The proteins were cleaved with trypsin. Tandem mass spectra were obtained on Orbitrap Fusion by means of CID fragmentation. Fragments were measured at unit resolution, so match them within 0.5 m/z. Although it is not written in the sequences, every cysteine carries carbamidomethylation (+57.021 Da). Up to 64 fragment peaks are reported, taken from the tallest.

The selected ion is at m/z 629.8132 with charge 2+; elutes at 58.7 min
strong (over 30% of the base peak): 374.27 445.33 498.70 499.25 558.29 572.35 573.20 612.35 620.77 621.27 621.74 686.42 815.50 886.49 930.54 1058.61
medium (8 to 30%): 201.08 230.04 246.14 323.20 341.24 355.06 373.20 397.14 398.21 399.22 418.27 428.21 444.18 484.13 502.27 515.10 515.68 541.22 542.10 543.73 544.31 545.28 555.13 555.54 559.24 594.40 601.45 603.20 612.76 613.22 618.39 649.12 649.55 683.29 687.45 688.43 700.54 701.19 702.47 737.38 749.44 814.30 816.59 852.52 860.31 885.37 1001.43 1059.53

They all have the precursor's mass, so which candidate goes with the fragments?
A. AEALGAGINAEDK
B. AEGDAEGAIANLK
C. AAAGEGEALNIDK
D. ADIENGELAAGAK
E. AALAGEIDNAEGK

B

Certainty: confident
Assignments: 201.08 (b2) | 230.04 (a3) | 355.06 (b4-H2O) | 373.20 (b4) | 374.27 (y3) | 428.21 (y4-NH3) | 444.18 (b5) | 445.33 (y4) | 555.13 (b6-H2O) | 558.29 (y5) | 559.24 (y5 isotope) | 573.20 (b6) | 594.40 (y12++) | 621.27 (p-H2O++) | 683.29 (b8-H2O) | 686.42 (y7) | 687.45 (y7 isotope) | 701.19 (b8) | 814.30 (b9) | 815.50 (y8) | 816.59 (y8 isotope) | 885.37 (b10) | 886.49 (y9) | 1001.43 (y10) | 1058.61 (y11) | 1059.53 (y11 isotope)